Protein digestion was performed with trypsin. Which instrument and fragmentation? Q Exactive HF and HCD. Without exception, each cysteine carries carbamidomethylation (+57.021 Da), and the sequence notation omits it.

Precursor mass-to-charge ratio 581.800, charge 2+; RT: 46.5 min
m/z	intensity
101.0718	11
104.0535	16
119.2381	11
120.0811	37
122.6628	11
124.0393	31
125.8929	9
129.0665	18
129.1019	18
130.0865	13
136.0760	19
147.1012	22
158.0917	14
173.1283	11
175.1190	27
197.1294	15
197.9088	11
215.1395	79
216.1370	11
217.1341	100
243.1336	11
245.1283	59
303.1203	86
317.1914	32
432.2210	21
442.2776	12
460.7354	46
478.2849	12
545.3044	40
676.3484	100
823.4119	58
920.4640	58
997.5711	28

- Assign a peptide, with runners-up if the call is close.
    EIPFMLDAAR [99%]

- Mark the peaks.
  immonium M = 104.05, immonium F = 120.08, y1-NH3 = 158.09, y1 = 175.12, a2 = 215.14, internal-PF-CO = 217.13, b2 = 243.13, internal-PF = 245.13, y3 = 317.19, y4 = 432.22, y8++ = 460.74, y5 = 545.30, y6 = 676.35, y7 = 823.41, y8 = 920.46

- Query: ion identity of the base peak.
  The peak at m/z 676.3484 is assigned to y6, which represents the last 6 residues (MLDAAR), charge 1+.

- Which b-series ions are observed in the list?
  b2.